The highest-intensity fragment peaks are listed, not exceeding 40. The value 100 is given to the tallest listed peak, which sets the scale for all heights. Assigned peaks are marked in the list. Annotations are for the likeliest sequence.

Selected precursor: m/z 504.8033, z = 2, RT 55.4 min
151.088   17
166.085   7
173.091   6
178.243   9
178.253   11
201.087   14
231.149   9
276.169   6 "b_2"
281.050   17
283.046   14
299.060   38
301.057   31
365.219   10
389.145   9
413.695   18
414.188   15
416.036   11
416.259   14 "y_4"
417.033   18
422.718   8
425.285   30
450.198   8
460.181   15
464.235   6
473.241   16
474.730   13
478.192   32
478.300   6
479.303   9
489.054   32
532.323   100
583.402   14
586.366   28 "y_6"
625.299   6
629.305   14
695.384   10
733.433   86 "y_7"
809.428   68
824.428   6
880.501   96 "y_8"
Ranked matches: {"KFFGLLAGR": "99%"}
Modifications: none | Chemical formula: C49H77N13O10 | Monoisotopic mass: 1007.5916 Da | Mass error: +0.4 ppm | Cleavages seen: 4 of 8 | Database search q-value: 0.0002 | From protein: Pre-mRNA-splicing factor CWC22 homolog (CWC22, Q9HCG8) | Species: Homo sapiens | Precursor neutral mass: 1007.592 Da | Order not shown by the fragments: G4-L5, L6-R9
Probable second peptide in the scan: AEGGYPLRF [z=2] - y_1 166.09, b_2 201.09, b_5 478.19, y_4 532.32, y_5 695.38, y_7 809.43

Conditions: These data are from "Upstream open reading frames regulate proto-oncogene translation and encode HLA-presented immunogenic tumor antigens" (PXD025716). The sample was obtained from Homo sapiens. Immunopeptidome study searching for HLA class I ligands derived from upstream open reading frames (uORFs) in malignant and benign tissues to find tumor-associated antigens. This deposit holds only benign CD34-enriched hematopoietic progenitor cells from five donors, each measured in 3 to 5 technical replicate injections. Measurement was carried out with no protease digestion. Ion dissociation was performed by CID.